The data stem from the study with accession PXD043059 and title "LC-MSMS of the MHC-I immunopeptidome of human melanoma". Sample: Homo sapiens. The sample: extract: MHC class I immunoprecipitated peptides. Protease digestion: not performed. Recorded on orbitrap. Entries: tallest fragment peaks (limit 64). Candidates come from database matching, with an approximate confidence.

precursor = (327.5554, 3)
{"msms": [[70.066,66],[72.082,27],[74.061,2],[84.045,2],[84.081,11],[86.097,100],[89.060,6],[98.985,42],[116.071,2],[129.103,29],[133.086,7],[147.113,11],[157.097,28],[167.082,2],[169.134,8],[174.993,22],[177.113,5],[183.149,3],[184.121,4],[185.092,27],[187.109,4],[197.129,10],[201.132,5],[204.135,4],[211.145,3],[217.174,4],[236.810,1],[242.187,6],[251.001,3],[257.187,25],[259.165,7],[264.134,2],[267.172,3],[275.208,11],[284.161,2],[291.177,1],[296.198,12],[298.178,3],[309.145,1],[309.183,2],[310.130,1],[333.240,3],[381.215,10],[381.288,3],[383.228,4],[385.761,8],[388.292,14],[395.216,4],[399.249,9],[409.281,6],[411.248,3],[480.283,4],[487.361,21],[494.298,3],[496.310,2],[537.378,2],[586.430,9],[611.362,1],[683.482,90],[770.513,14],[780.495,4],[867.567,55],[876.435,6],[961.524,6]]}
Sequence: LPSPVVIKK
Estimated probability: 99%
Modifications: none | Elemental formula: C47H85N11O11 | Mass error: +1.4 ppm | Cleavages seen: 8 of 8 | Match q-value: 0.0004 | Protein match: Cullin-3 (CUL3, Q13618) | Location: 735-743 | Neutral mass: 979.644 Da | Order taken from the database: none
Identified fragments: y1 (147.113), y1^2 (74.061), y2 (275.208), y3 (388.292), y4 (487.361), y5 (586.430), y6 (683.482), y7 (770.513), y7^2 (385.761), y8 (867.567), b2 (211.145), b3 (298.178), b5 (494.298), y1-H2O (129.103), a2 (183.149), int(PS-CO) (157.097), int(PS-H2O) (167.082), int(PV-CO) (169.134), int(PS) (185.092), int(PV) (197.129), int(IK) (242.187), int(SPV) (284.161), int(PVV) (296.198), int(PSPV) (381.215), int(SPVV) (383.228), int(PVVI) (409.281), int(PSPVV) (480.283), int(PVVIK) (537.378), immonium P (70.066), immonium V (72.082), immonium K-NH3 (84.081), immonium L/I (86.097)